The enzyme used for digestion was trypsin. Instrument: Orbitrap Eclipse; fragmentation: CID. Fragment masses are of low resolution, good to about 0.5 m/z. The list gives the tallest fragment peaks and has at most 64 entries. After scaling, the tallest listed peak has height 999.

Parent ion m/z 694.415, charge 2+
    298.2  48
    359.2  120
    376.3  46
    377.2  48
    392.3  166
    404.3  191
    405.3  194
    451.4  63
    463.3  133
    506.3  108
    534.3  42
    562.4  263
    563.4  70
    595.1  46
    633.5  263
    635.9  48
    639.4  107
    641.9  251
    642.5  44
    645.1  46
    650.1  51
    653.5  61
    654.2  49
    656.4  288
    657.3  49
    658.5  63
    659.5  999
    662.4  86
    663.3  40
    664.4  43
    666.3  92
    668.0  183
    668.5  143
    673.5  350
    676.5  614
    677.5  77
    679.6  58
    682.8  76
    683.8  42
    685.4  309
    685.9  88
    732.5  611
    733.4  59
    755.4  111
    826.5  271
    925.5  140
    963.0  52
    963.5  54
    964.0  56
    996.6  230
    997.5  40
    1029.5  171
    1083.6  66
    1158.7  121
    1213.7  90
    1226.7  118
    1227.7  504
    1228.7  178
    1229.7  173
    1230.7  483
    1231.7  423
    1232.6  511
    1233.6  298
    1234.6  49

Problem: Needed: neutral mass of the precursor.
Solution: Mass (neutral) 1386.815 Da, computed as (m/z − 1.00728) × 2.

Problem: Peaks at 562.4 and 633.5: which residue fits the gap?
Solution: For a gap of 71.1, the match is alanine (A), with residue mass 71.0.

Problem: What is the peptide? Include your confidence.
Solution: (tmtpro)-SAVAVPAELAR
Confidence: 99%

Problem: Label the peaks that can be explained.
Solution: 359.2 (y3) | 392.3 (b1) | 463.3 (b2) | 534.3 (a3) | 562.4 (b3) | 563.4 (b3 iso1) | 633.5 (b4) | 639.4 (y6-NH3) | 656.4 (y6) | 657.3 (y6 iso1) | 685.4 (p-H2O++) | 732.5 (b5) | 733.4 (b5 iso1) | 755.4 (y7) | 826.5 (y8) | 925.5 (y9) | 996.6 (y10) | 997.5 (y10 iso1) | 1029.5 (b8) | 1213.7 (b10)

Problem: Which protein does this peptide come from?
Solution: Uncharacterized protein (KY5_6039, A0A291QHR2), residues 4 to 14.

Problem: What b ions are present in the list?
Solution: b1, b2, b3, b4, b5, b8 and b10.